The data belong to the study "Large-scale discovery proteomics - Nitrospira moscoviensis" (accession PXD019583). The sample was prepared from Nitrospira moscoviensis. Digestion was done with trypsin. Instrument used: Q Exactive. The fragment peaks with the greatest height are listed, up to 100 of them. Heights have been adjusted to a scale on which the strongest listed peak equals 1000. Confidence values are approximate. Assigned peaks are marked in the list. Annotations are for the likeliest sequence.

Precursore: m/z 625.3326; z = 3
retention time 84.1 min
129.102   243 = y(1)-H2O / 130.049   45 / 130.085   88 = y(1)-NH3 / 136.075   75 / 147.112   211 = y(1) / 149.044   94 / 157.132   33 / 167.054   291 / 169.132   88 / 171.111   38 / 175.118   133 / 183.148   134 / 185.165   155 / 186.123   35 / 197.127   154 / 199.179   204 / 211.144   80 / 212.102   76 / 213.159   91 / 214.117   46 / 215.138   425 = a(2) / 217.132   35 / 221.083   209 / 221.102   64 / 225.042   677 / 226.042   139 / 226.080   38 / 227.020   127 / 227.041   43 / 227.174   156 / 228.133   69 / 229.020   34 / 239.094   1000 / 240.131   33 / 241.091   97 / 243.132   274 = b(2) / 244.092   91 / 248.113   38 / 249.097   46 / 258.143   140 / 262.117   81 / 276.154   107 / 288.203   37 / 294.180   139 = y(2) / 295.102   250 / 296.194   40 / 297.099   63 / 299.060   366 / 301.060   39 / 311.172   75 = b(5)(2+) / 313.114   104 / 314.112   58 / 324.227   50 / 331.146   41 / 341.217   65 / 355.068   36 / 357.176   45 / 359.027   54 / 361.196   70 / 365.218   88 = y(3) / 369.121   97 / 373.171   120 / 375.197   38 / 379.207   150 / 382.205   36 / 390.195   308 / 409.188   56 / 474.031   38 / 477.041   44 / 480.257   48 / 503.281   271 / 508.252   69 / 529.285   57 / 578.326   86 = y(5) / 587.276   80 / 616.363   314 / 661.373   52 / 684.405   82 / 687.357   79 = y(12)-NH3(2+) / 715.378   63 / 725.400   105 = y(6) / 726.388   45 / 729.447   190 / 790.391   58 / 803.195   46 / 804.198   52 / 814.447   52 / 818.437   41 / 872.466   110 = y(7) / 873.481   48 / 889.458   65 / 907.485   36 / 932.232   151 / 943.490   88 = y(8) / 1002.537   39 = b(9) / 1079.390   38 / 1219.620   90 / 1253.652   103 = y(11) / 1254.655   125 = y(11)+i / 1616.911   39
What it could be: {"LELQHPNVAFFNVAFK": "99%"}
PTMs: none
Elemental formula: C90H132N22O22
Calculated mass: 1872.9887 Da
Explained intensity: 20%
Bonds covered: 9 of 15
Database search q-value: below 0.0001
Source protein: NADH-quinone oxidoreductase subunit I (nuoI, A0A0K2G8Q5)
Organism: Nitrospira moscoviensis
Residues the ladder does not order: L1-E2, L3-H5, P6-V8, N12-V13